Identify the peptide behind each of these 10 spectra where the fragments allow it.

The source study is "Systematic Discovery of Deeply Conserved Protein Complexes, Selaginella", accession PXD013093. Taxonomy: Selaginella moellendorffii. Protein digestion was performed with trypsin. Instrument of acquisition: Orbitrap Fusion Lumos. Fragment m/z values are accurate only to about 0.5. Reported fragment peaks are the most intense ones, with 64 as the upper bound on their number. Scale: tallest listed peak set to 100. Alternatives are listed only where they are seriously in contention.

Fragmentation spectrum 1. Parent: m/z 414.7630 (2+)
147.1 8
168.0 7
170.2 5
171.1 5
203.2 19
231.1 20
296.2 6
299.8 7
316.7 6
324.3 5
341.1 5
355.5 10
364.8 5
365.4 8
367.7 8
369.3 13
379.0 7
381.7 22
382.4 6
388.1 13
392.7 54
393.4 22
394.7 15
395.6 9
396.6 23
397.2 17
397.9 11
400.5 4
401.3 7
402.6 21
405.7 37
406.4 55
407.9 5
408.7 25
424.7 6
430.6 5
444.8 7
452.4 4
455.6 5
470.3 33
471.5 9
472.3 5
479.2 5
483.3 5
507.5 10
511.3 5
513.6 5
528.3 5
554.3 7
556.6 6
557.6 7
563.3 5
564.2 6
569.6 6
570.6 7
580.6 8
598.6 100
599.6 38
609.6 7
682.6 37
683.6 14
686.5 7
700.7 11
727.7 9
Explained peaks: 470.3 y4; 598.6 y5 +K; 727.7 y6 +E; 231.1 b2 +TE; 569.6 b5 +KPL; 682.6 b6 +L; 203.2 a2; 355.5 y3-H2O or y6-H2O++; 405.7 p-H2O++; 471.5 y4 iso1; 599.6 y5 iso1; 683.6 b6 iso1
Suggested sequence: TEKPLLK
Confidence: 65%
Other contenders: none found

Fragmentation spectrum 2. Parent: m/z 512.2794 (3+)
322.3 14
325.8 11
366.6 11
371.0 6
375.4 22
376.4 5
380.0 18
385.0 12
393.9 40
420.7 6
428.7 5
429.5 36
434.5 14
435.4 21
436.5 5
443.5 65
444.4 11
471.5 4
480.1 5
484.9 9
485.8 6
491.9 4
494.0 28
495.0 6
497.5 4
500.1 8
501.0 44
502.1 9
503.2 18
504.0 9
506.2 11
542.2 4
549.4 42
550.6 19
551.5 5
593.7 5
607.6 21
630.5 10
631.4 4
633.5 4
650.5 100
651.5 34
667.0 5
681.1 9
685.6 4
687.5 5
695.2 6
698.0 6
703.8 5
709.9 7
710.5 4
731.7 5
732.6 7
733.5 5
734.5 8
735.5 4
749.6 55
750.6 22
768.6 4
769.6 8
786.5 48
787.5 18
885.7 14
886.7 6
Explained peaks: 322.3 y2 +FR; 435.4 y3 +L; 549.4 y4 +N; 650.5 y5 +T; 325.8 y5++; 749.6 y6 +V; 375.4 y6++; 630.5 b5; 687.5 b6 +G; 786.5 b7 +V; 393.9 b7++; 885.7 b8 +V; 443.5 b8++; 494.0 b9++ +T; 607.6 b11++ +NL; 681.1 b12++ +F; 633.5 y5-NH3; 385.0 b7-H2O++; 434.5 b8-H2O++; 484.9 b9-H2O++; 436.5 y3 iso1; 550.6 y4 iso1; 631.4 b5 iso1; 651.5 y5 iso1; 750.6 y6 iso1; 787.5 b7 iso1; 886.7 b8 iso1
Suggested sequence: KKDEEGVVTNLFR
Confidence: 90%
Other contenders: none found
Molecular formula: C67H111N19O22 | Monoisotopic mass: 1533.8151 Da | Precursor error: +0.8 ppm | Explained intensity: 67% | Backbone bonds with an ion: 8 of 12

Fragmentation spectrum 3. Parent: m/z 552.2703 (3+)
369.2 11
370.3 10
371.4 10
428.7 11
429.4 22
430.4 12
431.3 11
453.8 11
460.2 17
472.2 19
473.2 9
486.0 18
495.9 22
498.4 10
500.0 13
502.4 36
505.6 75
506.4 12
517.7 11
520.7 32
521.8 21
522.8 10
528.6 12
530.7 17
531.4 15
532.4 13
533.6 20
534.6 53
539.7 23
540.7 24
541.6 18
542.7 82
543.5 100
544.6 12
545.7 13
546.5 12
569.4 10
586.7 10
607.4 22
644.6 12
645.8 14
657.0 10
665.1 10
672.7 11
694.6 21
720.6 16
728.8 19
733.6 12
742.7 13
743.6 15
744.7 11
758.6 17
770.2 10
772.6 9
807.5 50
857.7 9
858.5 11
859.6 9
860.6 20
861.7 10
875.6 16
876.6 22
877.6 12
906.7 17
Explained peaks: no ion series assigned
Suggested sequence: unassigned

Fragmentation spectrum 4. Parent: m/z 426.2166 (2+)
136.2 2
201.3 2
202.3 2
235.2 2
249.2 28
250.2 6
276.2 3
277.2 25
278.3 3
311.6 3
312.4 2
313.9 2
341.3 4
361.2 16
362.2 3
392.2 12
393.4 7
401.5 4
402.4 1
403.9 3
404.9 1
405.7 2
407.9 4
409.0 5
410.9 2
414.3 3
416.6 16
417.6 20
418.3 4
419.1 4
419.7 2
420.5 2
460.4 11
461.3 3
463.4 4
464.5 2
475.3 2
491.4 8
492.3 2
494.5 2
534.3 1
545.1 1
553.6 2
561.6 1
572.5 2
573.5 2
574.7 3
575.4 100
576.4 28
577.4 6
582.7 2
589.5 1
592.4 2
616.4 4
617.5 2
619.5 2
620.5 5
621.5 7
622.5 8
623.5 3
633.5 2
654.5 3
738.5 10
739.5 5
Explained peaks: 361.2 y3 +GER; 460.4 y4 +V; 575.4 y5 +D; 738.5 y6 +Y; 277.2 b2 +LY; 392.2 b3 +D; 491.4 b4 +V; 249.2 a2; 417.6 p-H2O++; 136.2 imm(Y); 362.2 y3 iso1; 461.3 y4 iso1; 492.3 b4 iso1; 576.4 y5 iso1; 739.5 y6 iso1
Suggested sequence: LYDVGER
Confidence: 50%
Other contenders: none found

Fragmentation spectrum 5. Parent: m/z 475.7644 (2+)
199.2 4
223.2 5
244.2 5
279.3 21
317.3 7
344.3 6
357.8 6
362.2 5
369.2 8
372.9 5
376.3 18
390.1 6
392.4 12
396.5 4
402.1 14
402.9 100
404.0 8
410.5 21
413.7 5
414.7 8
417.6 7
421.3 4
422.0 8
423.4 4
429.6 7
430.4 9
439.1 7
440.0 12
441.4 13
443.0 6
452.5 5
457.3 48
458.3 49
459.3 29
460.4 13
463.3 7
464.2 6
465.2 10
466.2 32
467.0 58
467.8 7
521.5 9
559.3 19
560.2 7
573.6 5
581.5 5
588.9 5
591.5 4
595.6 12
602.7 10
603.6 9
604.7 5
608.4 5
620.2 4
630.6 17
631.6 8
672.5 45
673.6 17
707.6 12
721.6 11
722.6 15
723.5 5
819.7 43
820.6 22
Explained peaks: 279.3 y2 +FL; 392.4 y3 +I; 521.5 y4 +E; 608.4 y5 +S; 707.6 y6 +V; 244.2 b2 +DK; 430.4 b4 +VS; 559.3 b5 +E; 672.5 b6 +I; 819.7 b7 +F; 467.0 p-H2O++; 560.2 b5 iso1; 673.6 b6 iso1; 820.6 b7 iso1
Suggested sequence: DKVSEIFL
Confidence: 80%
Other contenders: none found

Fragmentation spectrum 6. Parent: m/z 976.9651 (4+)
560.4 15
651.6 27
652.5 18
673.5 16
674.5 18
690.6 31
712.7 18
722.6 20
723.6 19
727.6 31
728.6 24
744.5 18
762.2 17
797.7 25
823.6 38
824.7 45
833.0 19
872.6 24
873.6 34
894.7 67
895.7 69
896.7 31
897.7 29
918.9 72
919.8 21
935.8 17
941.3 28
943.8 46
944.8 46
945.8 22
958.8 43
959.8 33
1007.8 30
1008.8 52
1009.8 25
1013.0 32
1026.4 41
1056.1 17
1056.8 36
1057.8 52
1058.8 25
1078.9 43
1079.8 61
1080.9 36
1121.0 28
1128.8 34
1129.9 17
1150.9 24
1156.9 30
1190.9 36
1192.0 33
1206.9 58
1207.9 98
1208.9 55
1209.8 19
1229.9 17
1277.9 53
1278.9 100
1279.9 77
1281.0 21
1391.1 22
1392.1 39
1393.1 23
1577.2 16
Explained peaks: no ion series assigned
Suggested sequence: none found

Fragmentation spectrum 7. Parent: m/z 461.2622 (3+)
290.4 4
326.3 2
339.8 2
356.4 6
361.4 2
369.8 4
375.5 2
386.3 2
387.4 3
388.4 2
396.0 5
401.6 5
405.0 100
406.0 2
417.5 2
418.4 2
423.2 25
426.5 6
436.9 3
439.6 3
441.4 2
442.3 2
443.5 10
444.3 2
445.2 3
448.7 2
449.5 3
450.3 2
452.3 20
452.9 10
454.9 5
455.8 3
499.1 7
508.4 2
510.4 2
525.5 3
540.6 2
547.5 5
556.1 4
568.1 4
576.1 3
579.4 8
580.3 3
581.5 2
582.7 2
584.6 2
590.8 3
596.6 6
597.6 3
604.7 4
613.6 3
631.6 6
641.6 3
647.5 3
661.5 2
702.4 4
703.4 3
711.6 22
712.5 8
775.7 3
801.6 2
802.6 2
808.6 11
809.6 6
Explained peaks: no ion series assigned
Suggested sequence: unidentified

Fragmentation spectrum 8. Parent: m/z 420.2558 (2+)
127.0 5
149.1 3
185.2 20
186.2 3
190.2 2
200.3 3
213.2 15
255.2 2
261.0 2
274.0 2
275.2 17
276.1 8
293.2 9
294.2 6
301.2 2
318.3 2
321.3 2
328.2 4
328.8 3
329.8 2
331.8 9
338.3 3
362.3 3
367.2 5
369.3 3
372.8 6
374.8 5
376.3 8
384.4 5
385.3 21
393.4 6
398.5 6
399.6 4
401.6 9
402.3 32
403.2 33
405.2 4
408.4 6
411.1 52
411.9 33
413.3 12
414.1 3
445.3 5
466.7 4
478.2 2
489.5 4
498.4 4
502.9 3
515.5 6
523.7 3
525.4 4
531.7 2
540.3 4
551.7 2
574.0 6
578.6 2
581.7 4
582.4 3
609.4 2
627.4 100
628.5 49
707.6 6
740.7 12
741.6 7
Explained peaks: 393.4 y3 +VFK; 540.3 y4 +F; 627.4 y5 +S; 740.7 y6 +L; 213.2 b2 +VL; 376.3 y3-NH3; 609.4 y5-H2O; 185.2 a2; 411.1 p-H2O++; 628.5 y5 iso1; 741.6 y6 iso1
Suggested sequence: VLSFVFK
Confidence: 85%
Other contenders: none found
Molecular formula: C43H66N8O9 | Monoisotopic mass: 838.4953 Da | Precursor error: +2.1 ppm | Explained intensity: 45% | Backbone bonds with an ion: 4 of 6 | Species: Selaginella moellendorffii

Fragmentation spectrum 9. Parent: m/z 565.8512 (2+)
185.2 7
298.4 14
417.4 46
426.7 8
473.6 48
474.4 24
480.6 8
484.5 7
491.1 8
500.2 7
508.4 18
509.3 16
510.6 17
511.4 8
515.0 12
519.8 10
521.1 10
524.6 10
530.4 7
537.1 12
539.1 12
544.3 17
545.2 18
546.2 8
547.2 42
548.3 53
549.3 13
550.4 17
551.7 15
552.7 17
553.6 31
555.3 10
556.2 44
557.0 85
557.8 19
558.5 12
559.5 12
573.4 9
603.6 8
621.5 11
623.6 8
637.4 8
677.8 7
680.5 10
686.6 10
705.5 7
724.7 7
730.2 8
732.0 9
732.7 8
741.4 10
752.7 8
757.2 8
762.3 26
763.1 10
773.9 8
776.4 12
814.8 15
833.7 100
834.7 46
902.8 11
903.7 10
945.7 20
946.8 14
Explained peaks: 510.6 y4; 623.6 y5 +I; 833.7 y7 +PI; 417.4 y7++; 530.4 y9++ +LL; 185.2 b2 +AL; 298.4 b3 +L; 508.4 b5 +PI; 621.5 b6 +I; 603.6 b6-H2O; 557.0 p-H2O++; 834.7 y7 iso1
Suggested sequence: ALLPIIYTAR
Confidence: 45%
Other contenders: none found

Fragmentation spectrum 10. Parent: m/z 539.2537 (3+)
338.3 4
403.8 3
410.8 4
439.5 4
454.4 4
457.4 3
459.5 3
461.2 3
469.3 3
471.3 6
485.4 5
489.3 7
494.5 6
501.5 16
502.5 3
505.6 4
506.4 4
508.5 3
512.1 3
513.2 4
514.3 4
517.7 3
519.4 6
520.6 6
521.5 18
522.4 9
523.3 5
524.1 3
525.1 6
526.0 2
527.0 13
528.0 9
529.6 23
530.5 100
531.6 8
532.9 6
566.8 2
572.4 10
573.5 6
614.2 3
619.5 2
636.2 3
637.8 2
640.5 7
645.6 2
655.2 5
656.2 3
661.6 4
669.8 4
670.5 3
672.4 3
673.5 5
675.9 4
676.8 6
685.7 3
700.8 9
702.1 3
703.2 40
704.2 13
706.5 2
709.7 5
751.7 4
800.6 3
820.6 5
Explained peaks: no ion series assigned
Suggested sequence: not identified